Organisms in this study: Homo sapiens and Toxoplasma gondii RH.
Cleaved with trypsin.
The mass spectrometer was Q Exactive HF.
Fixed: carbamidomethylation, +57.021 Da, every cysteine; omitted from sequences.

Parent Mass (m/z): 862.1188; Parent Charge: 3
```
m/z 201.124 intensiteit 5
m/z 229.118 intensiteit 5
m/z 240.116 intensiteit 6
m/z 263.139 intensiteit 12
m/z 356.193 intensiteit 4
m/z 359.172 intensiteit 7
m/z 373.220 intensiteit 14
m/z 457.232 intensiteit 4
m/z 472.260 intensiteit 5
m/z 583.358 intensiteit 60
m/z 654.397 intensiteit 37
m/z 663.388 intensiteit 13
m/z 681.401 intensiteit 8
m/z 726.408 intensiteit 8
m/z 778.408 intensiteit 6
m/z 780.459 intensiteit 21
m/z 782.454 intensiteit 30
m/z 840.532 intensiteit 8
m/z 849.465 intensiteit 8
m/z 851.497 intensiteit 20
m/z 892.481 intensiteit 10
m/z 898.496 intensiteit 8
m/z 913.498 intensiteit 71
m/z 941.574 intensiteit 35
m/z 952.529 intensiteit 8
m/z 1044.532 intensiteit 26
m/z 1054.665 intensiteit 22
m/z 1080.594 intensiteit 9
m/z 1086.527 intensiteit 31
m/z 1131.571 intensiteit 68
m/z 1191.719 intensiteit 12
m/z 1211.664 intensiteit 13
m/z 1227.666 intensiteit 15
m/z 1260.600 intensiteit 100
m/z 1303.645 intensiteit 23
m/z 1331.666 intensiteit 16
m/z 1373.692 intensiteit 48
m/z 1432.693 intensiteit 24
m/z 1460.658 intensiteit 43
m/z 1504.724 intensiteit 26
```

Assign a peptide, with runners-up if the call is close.
1) EAGKPVVVATQMLESMMQAPLPTR, 99%

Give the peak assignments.
y_3 = 373.22, y_5 = 583.36, y_6 = 654.40, y_7 = 782.45, y_8 = 913.50, y_9 = 1044.53, y_10 = 1131.57, y_11 = 1260.60, y_12 = 1373.69, y_13 = 1504.72, b_7 = 681.40, b_8 = 780.46, b_9 = 851.50, b_10 = 952.53, b_11 = 1080.59, b_12 = 1211.66, y_3-17 = 356.19, b_7-18 = 663.39

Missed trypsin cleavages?
No site was missed.

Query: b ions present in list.
b7, b8, b9, b10, b11 and b12.